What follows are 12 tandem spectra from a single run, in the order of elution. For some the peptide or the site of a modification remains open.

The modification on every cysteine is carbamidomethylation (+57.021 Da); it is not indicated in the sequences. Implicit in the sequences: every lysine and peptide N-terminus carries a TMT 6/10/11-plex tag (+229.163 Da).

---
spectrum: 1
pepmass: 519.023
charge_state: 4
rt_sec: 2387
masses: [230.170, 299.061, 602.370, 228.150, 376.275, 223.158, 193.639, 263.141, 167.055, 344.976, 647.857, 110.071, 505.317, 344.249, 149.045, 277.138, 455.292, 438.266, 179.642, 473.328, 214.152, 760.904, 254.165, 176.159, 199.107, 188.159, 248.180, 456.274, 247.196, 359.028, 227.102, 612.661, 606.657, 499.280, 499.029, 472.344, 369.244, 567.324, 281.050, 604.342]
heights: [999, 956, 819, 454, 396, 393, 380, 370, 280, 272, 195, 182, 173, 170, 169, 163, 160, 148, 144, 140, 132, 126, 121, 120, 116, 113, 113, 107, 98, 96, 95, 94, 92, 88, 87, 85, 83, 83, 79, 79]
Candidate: RS[+79.9663]PESCSKPEK with an M+1 precursor
Certainty: 60%
What each peak is:
ion	m/z
b1²⁺	193.639
b2-H3PO4²⁺	228.150
cleaved tag	230.170
b2²⁺	277.138
y1	376.275
b2-H3PO4	455.292
y2	505.317
y3	602.370

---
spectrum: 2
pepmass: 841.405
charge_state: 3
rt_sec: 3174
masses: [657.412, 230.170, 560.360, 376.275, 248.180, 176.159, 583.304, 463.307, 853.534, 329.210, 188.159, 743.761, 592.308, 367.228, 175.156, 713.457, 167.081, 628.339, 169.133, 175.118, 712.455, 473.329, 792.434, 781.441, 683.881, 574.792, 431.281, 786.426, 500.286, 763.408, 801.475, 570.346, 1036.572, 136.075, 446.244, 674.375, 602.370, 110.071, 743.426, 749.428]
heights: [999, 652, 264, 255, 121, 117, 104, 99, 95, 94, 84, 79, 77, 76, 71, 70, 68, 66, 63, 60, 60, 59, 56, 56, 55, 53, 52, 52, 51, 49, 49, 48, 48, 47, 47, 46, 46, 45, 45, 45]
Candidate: S[+79.9663]RSQS[+79.9663]RSNS[+79.9663]PLPVPPSK
Certainty: 15%
Other possibilities: S[+79.9663]RSQSRS[+79.9663]NS[+79.9663]PLPVPPSK (15%); SRSQS[+79.9663]RS[+79.9663]NS[+79.9663]PLPVPPSK (10%); S[+79.9663]RS[+79.9663]QSRSNS[+79.9663]PLPVPPSK (10%)
The fragments leave the site open.
What each peak is, assuming the first:
ion	m/z
cleaved tag	230.170
y4²⁺	329.210
y1	376.275
y2	463.307
y3	560.360
y4	657.412
y6	853.534

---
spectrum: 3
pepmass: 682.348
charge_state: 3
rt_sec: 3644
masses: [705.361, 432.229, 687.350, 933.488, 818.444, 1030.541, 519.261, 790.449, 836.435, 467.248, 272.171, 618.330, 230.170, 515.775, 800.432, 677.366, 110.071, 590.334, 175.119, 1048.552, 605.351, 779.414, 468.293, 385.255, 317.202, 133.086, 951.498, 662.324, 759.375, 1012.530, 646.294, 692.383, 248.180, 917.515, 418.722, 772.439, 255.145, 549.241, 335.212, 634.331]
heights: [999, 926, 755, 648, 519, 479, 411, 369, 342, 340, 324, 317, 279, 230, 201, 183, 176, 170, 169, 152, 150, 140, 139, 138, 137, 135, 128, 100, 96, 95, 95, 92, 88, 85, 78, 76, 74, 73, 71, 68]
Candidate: SNSVSLVPPGSSHT[+79.9663]LPR with an M+1 precursor
Certainty: 75%
What each peak is:
ion	m/z
imm H	110.071
y1	175.119
cleaved tag	230.170
y2-NH3	255.145
y2	272.171
b1	317.202
y3	385.255
y8-H3PO4²⁺	418.722
y9-H3PO4²⁺	467.248
y4-H3PO4	468.293
y10-H3PO4²⁺	515.775
y4-NH3	549.241
y5-H3PO4	605.351
y12-NH3²⁺	662.324
b5-NH3	687.350
y6-H3PO4	692.383
y13-H2O²⁺	705.361
y7-H3PO4	779.414
b6-NH3	800.432
y8-H3PO4	836.435
y9-H3PO4	933.488
y10-H3PO4	1030.541

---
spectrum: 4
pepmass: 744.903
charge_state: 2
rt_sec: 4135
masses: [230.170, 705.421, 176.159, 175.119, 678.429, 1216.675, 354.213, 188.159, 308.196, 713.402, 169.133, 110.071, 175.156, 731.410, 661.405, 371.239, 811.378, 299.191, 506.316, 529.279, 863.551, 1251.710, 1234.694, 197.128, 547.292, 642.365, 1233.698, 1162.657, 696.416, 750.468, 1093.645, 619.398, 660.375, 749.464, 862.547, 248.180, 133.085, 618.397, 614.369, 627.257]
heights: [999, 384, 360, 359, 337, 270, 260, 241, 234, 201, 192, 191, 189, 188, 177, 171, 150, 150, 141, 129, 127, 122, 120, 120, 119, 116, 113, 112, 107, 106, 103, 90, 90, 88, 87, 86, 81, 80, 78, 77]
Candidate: S[+79.9663]TELAPPLPVR
Certainty: 95%
Modifications: phosphorylation on S1
Formula: C61[13C]4H111N15[15N]O21P
Monoisotopic mass: 1487.7952 Da
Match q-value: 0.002
From protein: Dedicator of cytokinesis protein 5 (DOCK5, Q9H7D0)
Taxon: Homo sapiens
What each peak is:
ion	m/z
y1	175.119
cleaved tag	230.170
PPL internal	308.196
y3-NH3	354.213
y3	371.239
b3-H3PO4	529.279
b3	627.257
b4-H3PO4	642.365
y6-NH3	661.405
y6	678.429
b5-H3PO4	713.402
y7	749.464
b5	811.378
y8	862.547

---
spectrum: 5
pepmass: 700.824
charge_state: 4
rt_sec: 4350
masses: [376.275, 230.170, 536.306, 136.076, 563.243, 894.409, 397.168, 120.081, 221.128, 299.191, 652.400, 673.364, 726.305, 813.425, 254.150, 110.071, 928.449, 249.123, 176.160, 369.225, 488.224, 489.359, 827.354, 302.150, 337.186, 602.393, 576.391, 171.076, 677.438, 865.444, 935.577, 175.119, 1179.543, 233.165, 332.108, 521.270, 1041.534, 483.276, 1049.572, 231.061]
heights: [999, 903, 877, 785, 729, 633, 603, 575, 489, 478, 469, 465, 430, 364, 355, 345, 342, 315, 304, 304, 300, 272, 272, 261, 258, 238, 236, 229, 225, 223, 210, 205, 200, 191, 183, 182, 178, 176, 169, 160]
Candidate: S[+79.9663]PSYTNDSTATFIIDGM[+15.9949]HCK with an M+1 precursor
Certainty: 80%
Other possibilities: S[+79.9663]PSYTN[+0.9840]DSTATFIIDGM[+15.9949]HCK (10%)
Deamidation and a 13C precursor both add about 1 Da.
From protein: Copper-transporting ATPase 1 (ATP7A, Q04656)
Taxon: Homo sapiens
What each peak is, assuming the first:
ion	m/z
imm H	110.071
imm F	120.081
imm Y	136.076
TF-CO internal	221.128
cleaved tag	230.170
TF internal	249.123
y3²⁺	337.186
y1	376.275
b1	397.168
b3-H3PO4	483.276
y2	536.306
b3-H2O	563.243
y3	673.364
b4-H2O	726.305
y5-CH4SO	813.425
b5-H2O	827.354
y6-CH4SO	928.449
y7-CH4SO	1041.534

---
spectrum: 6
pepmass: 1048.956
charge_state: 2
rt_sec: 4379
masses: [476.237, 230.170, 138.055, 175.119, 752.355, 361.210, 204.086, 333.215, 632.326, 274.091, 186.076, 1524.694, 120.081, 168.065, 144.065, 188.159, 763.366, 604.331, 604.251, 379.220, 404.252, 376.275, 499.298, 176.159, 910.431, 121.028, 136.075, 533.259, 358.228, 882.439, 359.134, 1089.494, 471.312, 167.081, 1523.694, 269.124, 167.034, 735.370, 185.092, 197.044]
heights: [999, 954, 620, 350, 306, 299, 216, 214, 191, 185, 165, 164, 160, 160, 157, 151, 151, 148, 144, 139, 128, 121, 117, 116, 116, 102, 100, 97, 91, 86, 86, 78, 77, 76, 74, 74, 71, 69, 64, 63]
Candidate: MN[+0.9840]GVMFPGNS[+79.9663]PSYTER
Certainty: 85%
Modifications: deamidation on N2 and phosphorylation on S10
Formula: C84[13C]4H135N21[15N]O31PS2
Monoisotopic mass: 2095.8947 Da
From protein: Serine/threonine-protein phosphatase 4 regulatory subunit 2 (PPP4R2, Q9NY27)
Taxon: Homo sapiens
What each peak is:
ion	m/z
imm F	120.081
imm Y	136.075
PS-H2O internal	167.081
y1	175.119
PS internal	185.092
cleaved tag	230.170
PGN internal	269.124
a1	333.215
b1	361.210
b2	476.237
b3	533.259
a4	604.331
b4	632.326
a5	735.370
y6	752.355
b5	763.366
a6	882.439
b6	910.431
y10-H3PO4	1089.494
y14-H3PO4	1523.694

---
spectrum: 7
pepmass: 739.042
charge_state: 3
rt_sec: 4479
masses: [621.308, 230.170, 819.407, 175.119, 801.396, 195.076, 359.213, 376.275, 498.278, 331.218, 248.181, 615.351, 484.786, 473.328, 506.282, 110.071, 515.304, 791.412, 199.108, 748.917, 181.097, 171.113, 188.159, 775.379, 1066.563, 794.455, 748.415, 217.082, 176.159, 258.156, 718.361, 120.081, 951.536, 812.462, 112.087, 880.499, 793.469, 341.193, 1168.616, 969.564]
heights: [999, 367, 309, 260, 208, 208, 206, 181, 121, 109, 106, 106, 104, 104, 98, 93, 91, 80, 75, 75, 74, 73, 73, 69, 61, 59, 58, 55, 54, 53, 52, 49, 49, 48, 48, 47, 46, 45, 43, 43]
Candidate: EFDPTITDAS[+79.9663]LSLPSRR with an M+1 precursor
Certainty: 50%
Other possibilities: EFDPTITDASLS[+79.9663]LPSRR with an M+1 precursor (40%); EFDPTIT[+79.9663]DASLSLPSRR with an M+1 precursor (10%)
The fragments leave the site open.
From protein: Caldesmon (CALD1, Q05682)
Taxon: Homo sapiens
What each peak is, assuming the first:
ion	m/z
imm R-NH3	112.087
imm F	120.081
PT-CO internal	171.113
y1	175.119
PT-H2O internal	181.097
PT internal	199.108
TD internal	217.082
cleaved tag	230.170
y4²⁺	258.156
y2	331.218
PSR internal	341.193
b1	359.213
y9-H3PO4²⁺	484.786
y4-NH3	498.278
b2	506.282
y4	515.304
b3	621.308
b4	718.361
y14-H3PO4²⁺	748.415
y14-H3PO4²⁺ isotope	748.917
a5	791.412
b5-H2O	801.396
b5	819.407

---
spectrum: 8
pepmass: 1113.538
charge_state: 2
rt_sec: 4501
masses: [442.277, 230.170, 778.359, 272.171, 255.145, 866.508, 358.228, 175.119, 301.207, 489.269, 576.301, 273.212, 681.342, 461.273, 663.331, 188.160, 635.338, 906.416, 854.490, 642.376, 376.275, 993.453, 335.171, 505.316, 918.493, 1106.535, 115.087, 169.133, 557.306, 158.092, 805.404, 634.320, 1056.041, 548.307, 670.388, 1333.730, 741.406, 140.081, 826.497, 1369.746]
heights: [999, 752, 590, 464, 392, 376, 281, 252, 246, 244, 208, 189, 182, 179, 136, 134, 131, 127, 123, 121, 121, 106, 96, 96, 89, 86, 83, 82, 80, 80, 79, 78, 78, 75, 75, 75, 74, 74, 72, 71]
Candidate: AGMSSNQSISS[+79.9663]PVLDAVPR with an M+1 precursor
Certainty: 65%
Other possibilities: AGMSSNQS[+79.9663]ISSPVLDAVPR with an M+1 precursor (20%); AGMSSNQSIS[+79.9663]SPVLDAVPR with an M+1 precursor (10%)
The fragments leave the site open.
From protein: Serine/arginine repetitive matrix protein 2 (SRRM2, Q9UQ35)
Taxon: Homo sapiens
What each peak is, assuming the first:
ion	m/z
y1-NH3	158.092
y1	175.119
cleaved tag	230.170
y2-NH3	255.145
y2	272.171
a1	273.212
b1	301.207
b2	358.228
y4	442.277
a3	461.273
b3	489.269
a4	548.307
y5	557.306
b4	576.301
a5	635.338
b5	663.331
y6	670.388
y8	866.508

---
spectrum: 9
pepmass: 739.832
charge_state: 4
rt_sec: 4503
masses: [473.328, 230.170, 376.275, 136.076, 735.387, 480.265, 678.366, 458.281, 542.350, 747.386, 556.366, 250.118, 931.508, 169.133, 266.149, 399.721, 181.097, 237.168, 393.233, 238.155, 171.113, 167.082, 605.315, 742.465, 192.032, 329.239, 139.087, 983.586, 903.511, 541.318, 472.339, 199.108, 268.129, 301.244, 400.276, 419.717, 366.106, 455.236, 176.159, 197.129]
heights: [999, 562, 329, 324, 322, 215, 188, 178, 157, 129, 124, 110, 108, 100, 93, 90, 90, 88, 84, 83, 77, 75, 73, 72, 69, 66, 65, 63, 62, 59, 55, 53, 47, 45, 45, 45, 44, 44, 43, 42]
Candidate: YSPTS[+79.9663]PT[+79.9663]YSPTSPVYTPTS[+79.9663]PK
Certainty: 65%
What each peak is:
ion	m/z
imm Y	136.076
PV-CO internal	169.133
PT-CO internal	171.113
PT-H2O internal	181.097
PV internal	197.129
PT internal	199.108
cleaved tag	230.170
y2²⁺	237.168
PTS[+79.9663] internal	366.106
y1	376.275
b1	393.233
y5²⁺	419.717
y2	473.328
b2	480.265
y3-H3PO4	542.350
b4	678.366
b5-H3PO4	747.386

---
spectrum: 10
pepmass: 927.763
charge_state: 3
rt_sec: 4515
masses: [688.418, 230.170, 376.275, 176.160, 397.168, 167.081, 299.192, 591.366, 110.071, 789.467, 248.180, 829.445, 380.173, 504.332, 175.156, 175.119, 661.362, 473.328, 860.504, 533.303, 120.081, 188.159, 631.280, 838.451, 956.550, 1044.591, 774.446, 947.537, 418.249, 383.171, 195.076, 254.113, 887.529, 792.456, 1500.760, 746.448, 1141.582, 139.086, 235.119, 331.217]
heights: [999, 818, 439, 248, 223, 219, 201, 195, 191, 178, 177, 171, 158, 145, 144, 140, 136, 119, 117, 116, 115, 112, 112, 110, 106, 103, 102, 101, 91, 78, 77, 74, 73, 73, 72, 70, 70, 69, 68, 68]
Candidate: S[+79.9663]PHQLLS[+79.9663]PSSFS[+79.9663]PSATPSQK
Certainty: 50%
Other possibilities: S[+79.9663]PHQLLS[+79.9663]PSS[+79.9663]FSPSATPSQK (15%); S[+79.9663]PHQLLS[+79.9663]PS[+79.9663]SFSPSATPSQK (15%); S[+79.9663]PHQLLSPS[+79.9663]SFS[+79.9663]PSATPSQK (5%)
The fragments leave the site open.
From protein: DNA polymerase alpha subunit B (POLA2, Q14181)
Taxon: Homo sapiens
What each peak is, assuming the first:
ion	m/z
imm H	110.071
imm F	120.081
cleaved tag	230.170
PH internal	235.119
y1	376.275
b4²⁺	380.173
b1	397.168
y2	504.332
b3-H3PO4	533.303
y3	591.366
b3	631.280
b4-H3PO4	661.362
y4	688.418
b5-H3PO4	774.446
y5	789.467
y6	860.504
b6-H3PO4	887.529
y7	947.537
y8	1044.591

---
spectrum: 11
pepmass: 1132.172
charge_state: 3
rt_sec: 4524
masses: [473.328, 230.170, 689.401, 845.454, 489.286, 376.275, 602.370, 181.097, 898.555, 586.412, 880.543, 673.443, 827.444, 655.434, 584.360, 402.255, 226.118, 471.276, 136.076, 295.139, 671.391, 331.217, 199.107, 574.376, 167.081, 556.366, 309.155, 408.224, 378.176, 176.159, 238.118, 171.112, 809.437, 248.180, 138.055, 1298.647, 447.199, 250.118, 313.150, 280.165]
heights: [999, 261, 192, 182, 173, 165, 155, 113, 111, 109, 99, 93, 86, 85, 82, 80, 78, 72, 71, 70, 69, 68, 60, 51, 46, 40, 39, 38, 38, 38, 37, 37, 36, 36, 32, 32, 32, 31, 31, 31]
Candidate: TASISSS[+79.9663]PS[+79.9663]EGT[+79.9663]PTVGSYGCTPQSLPK
Certainty: 25%
Other possibilities: TASISSS[+79.9663]PSEGT[+79.9663]PT[+79.9663]VGSYGCTPQSLPK (15%); TASISSSPS[+79.9663]EGT[+79.9663]PTVGSYGCT[+79.9663]PQSLPK (10%); TASISS[+79.9663]SPS[+79.9663]EGT[+79.9663]PTVGSYGCTPQSLPK (5%)
The fragments leave the site open.
What each peak is, assuming the first:
ion	m/z
imm Y	136.076
PT-CO internal	171.112
PT-H2O internal	181.097
PT internal	199.107
PQ internal	226.118
cleaved tag	230.170
PQS-H2O internal	295.139
PQS internal	313.150
b1	331.217
y1	376.275
b2	402.255
b3-H2O	471.276
y2	473.328
b3	489.286
a4	574.376
b4-H2O	584.360
y3	586.412
b4	602.370
y4-H2O	655.434
b5-H2O	671.391
y4	673.443
b5	689.401
b7-H3PO4	845.454
y6-H2O	880.543
y6	898.555

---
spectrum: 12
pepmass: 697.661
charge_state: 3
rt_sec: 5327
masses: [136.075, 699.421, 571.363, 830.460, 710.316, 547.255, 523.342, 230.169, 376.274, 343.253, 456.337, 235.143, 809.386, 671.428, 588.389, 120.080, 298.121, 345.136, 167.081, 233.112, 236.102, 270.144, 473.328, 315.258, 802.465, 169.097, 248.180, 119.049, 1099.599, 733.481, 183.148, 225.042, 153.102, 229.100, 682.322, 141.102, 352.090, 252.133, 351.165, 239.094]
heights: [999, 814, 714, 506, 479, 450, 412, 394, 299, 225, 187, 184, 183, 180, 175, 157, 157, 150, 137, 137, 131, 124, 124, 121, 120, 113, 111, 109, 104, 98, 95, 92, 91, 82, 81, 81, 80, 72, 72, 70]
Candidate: ILDQMPATPSS[+79.9663]PM[+15.9949]YVD with an M+1 precursor
Certainty: 40%
Other possibilities: ILDQMPATPSSPM[+15.9949]Y[+79.9663]VD with an M+1 precursor (10%); ILDQMPATPS[+79.9663]SPM[+15.9949]YVD with an M+1 precursor (10%)
The fragments leave the site open.
What each peak is, assuming the first:
ion	m/z
imm Y	136.075
PA-CO internal	141.102
PA internal	169.097
MP internal	229.100
cleaved tag	230.169
y2	233.112
PAT-H2O internal	252.133
PAT internal	270.144
a1	315.258
b1	343.253
PSS[+79.9663] internal	352.090
b2	456.337
b3	571.363
a4	671.428
b4	699.421
a5	802.465
b5	830.460
b8	1099.599

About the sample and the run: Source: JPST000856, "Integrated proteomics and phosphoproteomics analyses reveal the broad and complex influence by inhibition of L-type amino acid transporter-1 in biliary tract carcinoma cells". The sample was obtained from Homo sapiens. The sample: strain: KKU-100; material: biliary tract cancer cells; extract: IMAC phosphopeptide enrichment. Protease: trypsin. The instrument was Q Exactive.